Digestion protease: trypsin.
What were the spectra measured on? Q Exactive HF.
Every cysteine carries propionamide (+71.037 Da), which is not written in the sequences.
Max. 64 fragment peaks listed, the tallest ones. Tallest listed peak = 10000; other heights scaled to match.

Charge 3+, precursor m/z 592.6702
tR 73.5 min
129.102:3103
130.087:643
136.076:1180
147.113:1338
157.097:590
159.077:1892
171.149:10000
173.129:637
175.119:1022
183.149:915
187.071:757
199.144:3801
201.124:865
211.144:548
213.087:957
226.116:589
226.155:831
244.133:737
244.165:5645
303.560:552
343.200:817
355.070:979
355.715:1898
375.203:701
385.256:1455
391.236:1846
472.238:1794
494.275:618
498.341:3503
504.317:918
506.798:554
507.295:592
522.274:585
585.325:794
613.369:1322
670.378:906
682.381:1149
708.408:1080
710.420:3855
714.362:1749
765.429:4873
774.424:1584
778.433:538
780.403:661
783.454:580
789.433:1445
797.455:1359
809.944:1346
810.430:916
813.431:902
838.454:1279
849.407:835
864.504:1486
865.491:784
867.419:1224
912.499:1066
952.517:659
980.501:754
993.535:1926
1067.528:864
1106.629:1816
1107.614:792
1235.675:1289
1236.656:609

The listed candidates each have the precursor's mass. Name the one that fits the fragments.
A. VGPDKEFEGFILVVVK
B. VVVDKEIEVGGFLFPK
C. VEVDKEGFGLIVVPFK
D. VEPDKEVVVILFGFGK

B - VVVDKEIEVGGFLFPK.

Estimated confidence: high
Fragment ions: 171.15 a_2; 244.17 y_2; 765.43 y_7; 199.14 b_2; 129.10 y_1-H2O; 993.54 y_9; 391.24 y_3; 1106.63 y_10; 472.24 int VDKE; 864.50 y_8; 789.43 y_14^2+; 147.11 y_1; 1235.68 y_11; 682.38 y_12^2+; 708.41 y_6; 912.50 b_8; 504.32 y_4; 670.38 b_6; 226.16 y_2-H2O; 343.20 int VDK; 1107.61 b_11-H2O; 375.20 int GGFL; 130.09 y_1-NH3; 157.10 int VG; 783.45 b_7